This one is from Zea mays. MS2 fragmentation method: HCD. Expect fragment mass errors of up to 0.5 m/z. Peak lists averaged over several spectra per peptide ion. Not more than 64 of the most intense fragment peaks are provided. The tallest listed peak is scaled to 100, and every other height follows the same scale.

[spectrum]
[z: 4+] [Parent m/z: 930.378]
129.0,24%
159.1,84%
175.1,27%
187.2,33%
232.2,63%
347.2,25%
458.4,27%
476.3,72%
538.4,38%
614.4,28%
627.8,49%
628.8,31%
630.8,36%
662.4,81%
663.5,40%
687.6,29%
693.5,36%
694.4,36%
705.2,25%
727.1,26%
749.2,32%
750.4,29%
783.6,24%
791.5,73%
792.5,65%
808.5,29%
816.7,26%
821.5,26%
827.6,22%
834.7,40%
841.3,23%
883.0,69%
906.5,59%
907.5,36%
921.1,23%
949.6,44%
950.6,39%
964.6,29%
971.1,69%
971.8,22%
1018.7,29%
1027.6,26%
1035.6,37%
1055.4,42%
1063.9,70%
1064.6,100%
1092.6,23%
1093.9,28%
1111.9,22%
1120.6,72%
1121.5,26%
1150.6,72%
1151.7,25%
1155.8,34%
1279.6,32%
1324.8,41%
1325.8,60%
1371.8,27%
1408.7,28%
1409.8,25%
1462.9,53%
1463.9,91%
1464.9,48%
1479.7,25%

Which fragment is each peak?
175.1 = y1; 232.2 = y2; 347.2 = y3; 476.3 = y4; 662.4 = y5; 791.5 = y6; 906.5 = y7; 1035.6 = y8; 1150.6 = y9; 1279.6 = y10; 1479.7 = y12; 187.2 = b2; 949.6 = b18 2+; 1063.9 = b20 2+; 1120.6 = b21 2+; 458.4 = y4-H2O; 614.4 = b6-NH3; 1408.7 = y11 or b14-NH3; 159.1 = immonium W; 663.5 = y5 isotope; 907.5 = y7 isotope; 1151.7 = y9 isotope

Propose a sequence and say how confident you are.
  SVNDQSSLSPAHDSHGDYNDIAEEDEDEWEDGR (0.99)

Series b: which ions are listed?
b2, b18, b20 and b21.

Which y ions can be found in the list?
y1, y2, y3, y4, y5, y6, y7, y8, y9, y10 and y12.

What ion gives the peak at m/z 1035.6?
The peak at m/z 1035.6 is y8: the last 8 residues (EDEWEDGR), charge 1+.